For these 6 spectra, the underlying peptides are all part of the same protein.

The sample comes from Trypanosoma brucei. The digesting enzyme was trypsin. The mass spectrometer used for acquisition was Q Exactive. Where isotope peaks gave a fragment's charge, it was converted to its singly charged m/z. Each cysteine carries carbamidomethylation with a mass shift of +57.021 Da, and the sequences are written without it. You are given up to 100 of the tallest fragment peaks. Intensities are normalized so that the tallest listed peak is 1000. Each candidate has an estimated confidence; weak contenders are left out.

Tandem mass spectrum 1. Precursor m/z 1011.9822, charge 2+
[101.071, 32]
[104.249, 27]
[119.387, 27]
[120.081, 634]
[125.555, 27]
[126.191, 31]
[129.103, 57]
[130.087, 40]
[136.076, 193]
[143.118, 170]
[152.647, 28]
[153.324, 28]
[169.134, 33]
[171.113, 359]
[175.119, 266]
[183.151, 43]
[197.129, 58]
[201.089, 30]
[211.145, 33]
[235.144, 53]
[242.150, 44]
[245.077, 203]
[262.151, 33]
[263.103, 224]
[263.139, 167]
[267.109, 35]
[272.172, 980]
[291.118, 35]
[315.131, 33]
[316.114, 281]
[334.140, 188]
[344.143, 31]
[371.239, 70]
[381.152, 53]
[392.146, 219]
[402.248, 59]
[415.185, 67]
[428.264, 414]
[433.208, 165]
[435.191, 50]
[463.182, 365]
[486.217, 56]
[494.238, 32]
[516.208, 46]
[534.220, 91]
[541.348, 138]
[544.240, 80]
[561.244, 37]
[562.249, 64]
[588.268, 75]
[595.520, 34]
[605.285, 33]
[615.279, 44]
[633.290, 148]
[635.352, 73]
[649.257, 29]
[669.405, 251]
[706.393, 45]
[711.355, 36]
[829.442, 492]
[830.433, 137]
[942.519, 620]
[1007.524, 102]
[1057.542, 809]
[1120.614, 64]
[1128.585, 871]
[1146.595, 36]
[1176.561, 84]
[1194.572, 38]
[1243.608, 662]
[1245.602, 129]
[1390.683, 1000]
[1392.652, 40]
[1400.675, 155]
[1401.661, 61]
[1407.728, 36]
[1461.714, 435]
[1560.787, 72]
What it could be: {"VAFDEAFDADICGALGVPR": "99%"}
Fragment matches:
F immonium 120.081
a2 143.118
internal-VP-CO 169.134
b2 171.113
y1 175.119
internal-VP 197.129
internal-EA 201.089
internal-GAL 242.150
internal-DE 245.077
internal-FD 263.103
y2 272.172
internal-DEA 316.114
internal-AFD 334.140
y3 371.239
internal-FDE 392.146
internal-DADI 415.185
y4 428.264
b4 433.208
internal-AFDE 463.182
y5 541.348
b5-H2O 544.240
b5 562.249
b6-H2O 615.279
b6 633.290
y7 669.405
y8 829.442
y9 942.519
y10 1057.542
y11 1128.585
y12 1243.608
y13 1390.683
y14 1461.714

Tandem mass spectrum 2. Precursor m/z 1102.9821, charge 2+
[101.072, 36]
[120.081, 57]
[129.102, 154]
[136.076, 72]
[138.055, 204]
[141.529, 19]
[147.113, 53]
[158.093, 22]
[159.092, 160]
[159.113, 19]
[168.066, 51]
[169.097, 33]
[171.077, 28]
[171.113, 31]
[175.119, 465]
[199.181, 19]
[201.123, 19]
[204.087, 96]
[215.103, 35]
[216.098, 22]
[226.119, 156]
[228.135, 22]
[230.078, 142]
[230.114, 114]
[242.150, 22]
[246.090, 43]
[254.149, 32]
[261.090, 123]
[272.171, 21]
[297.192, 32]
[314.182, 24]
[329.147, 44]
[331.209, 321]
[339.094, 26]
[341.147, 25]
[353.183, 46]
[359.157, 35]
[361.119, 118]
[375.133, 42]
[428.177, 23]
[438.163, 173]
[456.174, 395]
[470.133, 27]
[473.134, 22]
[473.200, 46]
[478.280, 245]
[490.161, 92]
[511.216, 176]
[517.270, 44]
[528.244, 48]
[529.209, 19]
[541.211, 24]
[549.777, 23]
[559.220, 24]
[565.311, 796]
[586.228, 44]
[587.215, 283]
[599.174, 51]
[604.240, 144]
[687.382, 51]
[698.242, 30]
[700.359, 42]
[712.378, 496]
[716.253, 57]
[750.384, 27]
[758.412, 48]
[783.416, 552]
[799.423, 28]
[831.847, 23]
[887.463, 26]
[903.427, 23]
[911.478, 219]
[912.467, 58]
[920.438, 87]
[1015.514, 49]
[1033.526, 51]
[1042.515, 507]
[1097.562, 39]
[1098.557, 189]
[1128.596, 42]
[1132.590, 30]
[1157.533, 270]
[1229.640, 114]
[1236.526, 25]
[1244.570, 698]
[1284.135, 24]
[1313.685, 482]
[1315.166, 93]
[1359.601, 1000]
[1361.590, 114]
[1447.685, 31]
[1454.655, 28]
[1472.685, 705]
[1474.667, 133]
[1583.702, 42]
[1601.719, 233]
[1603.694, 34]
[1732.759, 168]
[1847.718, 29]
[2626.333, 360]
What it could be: {"GSVDNMELDSDMQAFSFGVR": "99%"}
Fragment matches:
Q immonium 101.072
F immonium 120.081
y1-NH3 158.093
y1 175.119
internal-VD 215.103
b3-H2O 226.119
internal-DN 230.078
internal-NM 246.090
internal-ME 261.090
y3-NH3 314.182
internal-VDN 329.147
y3 331.209
b4-H2O 341.147
b4 359.157
internal-DNM 361.119
internal-NME 375.133
b5-NH3 456.174
b5 473.200
y4 478.280
internal-DNME 490.161
y5 565.311
b6-H2O 586.228
b6-NH3 587.215
b6 604.240
y6 712.378
b7-NH3 716.253
y7 783.416
y8 911.478
y9 1042.515
y10 1157.533
y11 1244.570
y12 1359.601
y13 1472.685
y14 1601.719
y15 1732.759

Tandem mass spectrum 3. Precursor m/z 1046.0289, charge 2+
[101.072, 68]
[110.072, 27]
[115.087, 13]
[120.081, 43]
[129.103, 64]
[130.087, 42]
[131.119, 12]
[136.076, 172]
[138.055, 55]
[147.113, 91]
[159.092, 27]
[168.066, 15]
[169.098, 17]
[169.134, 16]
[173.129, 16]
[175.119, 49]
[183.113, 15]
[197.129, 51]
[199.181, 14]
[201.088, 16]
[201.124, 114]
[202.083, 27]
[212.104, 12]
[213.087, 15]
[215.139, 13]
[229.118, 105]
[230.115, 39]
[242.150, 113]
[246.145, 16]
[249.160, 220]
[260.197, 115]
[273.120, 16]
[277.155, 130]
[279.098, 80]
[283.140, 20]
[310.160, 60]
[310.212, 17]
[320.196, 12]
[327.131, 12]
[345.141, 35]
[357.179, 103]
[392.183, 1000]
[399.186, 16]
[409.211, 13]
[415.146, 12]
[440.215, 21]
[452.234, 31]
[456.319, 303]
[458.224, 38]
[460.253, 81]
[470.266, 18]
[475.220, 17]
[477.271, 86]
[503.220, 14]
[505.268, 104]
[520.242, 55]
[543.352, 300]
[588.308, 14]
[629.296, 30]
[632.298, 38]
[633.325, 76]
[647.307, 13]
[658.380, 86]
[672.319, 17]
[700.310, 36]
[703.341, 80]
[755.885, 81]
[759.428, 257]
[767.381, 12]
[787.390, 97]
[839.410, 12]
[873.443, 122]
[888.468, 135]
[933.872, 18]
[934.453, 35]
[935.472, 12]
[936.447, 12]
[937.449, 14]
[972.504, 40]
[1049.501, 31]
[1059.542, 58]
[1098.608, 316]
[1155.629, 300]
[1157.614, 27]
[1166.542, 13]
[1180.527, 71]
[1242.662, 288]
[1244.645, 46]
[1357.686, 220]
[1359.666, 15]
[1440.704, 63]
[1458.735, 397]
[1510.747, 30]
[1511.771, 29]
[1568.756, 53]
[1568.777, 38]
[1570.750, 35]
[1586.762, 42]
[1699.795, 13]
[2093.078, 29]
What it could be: {"LYDLQTDSGPLETDSPVLK": "99%"}
Fragment matches:
Q immonium 101.072
y1-H2O 129.103
y1-NH3 130.087
Y immonium 136.076
y1 147.113
internal-PV-CO 169.134
internal-PV 197.129
internal-DL-CO 201.124
internal-QT-H2O 212.104
internal-DL 229.118
internal-QT 230.115
internal-LQ 242.150
a2 249.160
y2 260.197
b2 277.155
internal-YD 279.098
internal-PVL 310.212
internal-QTD-H2O 327.131
internal-QTD 345.141
internal-DLQ 357.179
b3 392.183
internal-DSPV 399.186
y4 456.319
internal-DLQT 458.224
a4 477.271
b4 505.268
internal-YDLQ 520.242
y5 543.352
b5 633.325
y6 658.380
y7 759.428
y8 888.468
y10 1098.608
y11 1155.629
y12 1242.662
y13 1357.686
y14 1458.735
y15-H2O 1568.777

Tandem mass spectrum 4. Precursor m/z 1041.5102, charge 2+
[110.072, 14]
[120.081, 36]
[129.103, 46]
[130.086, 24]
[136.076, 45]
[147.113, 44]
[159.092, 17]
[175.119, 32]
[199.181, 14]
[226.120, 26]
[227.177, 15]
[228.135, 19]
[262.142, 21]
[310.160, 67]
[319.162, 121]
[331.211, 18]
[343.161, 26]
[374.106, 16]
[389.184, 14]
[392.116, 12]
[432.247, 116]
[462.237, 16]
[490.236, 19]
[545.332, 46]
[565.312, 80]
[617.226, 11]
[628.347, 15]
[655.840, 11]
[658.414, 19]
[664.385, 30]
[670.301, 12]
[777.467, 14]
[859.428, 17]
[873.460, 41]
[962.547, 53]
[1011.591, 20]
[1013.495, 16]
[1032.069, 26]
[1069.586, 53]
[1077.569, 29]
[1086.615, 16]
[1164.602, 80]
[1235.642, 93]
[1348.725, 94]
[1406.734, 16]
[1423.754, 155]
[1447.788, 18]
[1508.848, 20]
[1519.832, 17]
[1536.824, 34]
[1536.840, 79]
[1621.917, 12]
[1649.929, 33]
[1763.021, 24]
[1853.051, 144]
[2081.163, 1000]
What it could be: {"GSVEDM(ox)VLASDGQLVSFGVR": "99%"}
Fragment matches:
F immonium 120.081
y1 175.119
b3-H2O 226.120
y3 331.211
y5 565.312
b6-H2O 617.226
y6 664.385
y7 777.467
y9 962.547
y10 1077.569
y11 1164.602
y12 1235.642
y13 1348.725
y14 1447.788

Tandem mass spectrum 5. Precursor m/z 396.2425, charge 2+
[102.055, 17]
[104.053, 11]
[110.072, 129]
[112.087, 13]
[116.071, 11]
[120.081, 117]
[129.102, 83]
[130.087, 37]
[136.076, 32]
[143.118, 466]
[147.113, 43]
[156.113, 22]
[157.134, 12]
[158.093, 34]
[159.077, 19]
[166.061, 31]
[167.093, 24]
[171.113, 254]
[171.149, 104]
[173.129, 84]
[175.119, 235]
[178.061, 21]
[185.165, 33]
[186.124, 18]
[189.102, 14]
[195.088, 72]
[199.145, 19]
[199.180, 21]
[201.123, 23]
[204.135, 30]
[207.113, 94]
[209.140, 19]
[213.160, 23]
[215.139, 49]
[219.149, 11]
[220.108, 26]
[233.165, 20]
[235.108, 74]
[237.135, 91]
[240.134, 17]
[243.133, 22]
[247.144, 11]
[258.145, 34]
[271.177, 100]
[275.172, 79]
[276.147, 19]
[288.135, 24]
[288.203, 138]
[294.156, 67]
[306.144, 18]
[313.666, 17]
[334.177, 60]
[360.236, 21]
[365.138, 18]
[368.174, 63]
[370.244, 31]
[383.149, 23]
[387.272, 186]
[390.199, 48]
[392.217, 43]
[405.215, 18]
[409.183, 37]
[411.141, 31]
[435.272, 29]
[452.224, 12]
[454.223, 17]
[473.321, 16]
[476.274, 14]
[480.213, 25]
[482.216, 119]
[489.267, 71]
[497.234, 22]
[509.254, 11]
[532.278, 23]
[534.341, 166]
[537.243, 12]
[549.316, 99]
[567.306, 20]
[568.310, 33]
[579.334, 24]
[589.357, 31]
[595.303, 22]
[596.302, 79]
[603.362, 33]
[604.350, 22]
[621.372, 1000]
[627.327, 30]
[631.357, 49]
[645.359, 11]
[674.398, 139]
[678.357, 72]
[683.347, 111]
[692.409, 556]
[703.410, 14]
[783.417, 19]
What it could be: {"VASFVLR": "99%"}
Fragment matches:
R-NH3 immonium 112.087
F immonium 120.081
a2 143.118
y1-NH3 158.093
internal-AS 159.077
b2 171.113
y1 175.119
internal-VL-CO 185.165
internal-SF-CO 207.113
internal-VL 213.160
internal-FV-CO 219.149
internal-SF 235.108
b3-H2O 240.134
internal-FV 247.144
b3 258.145
y2-NH3 271.177
internal-ASF-H2O 288.135
y2 288.203
internal-ASF 306.144
internal-SFV 334.177
y3-NH3 370.244
y3 387.272
b4 405.215
y4 534.341
y5-H2O 603.362
y5-NH3 604.350
y5 621.372
y6-H2O 674.398
y6 692.409

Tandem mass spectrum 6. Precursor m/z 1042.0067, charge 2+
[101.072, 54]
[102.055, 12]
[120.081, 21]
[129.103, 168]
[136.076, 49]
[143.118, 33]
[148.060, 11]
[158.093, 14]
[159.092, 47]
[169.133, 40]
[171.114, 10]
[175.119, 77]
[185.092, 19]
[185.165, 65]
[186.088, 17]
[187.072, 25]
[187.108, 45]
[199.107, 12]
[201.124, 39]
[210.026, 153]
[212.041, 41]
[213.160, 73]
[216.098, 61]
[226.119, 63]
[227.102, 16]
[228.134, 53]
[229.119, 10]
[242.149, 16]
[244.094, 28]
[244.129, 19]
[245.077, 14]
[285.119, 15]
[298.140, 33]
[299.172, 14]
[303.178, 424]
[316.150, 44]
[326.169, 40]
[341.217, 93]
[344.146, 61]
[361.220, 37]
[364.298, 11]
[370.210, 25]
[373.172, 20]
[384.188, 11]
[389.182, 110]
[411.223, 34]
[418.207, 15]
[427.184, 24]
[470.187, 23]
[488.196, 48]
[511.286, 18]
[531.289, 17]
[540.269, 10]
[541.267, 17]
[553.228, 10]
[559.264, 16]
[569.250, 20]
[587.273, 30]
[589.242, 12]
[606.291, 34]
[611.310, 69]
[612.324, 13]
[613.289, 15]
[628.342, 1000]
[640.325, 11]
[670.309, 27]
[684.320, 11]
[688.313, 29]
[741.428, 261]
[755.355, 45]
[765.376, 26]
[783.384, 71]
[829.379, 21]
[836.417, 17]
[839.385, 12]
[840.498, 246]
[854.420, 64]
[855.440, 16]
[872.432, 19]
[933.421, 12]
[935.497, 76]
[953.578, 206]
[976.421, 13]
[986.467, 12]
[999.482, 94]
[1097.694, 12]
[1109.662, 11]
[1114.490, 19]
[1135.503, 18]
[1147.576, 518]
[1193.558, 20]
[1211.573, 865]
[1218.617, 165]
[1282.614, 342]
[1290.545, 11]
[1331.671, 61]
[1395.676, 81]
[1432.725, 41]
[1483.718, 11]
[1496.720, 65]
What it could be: {"GSVEDVTLAPDGLSM(ox)SFSVR": "99%"}
Fragment matches:
E immonium 102.055
F immonium 120.081
y1-NH3 158.093
y1 175.119
b3-H2O 226.119
b3 244.129
internal-SVE-H2O 298.140
internal-SVE 316.150
internal-VED 344.146
y3 361.220
b4 373.172
b5-H2O 470.187
b5 488.196
b6-H2O 569.250
b6 587.273
y11²⁺ 606.291
b7-H2O 670.309
b7 688.313
b8-H2O 783.384
y7 829.379
b9-H2O 854.420
b9 872.432
y9-CH4SO 935.497
y9 999.482
y11-CH4SO 1147.576
y11-H2O 1193.558
y11 1211.573
y12-CH4SO 1218.617
y12 1282.614
y13 1395.676
y14 1496.720

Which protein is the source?
Flagellar attachment zone protein 1 conserved domain-containing protein (1F7.250, Q586D0).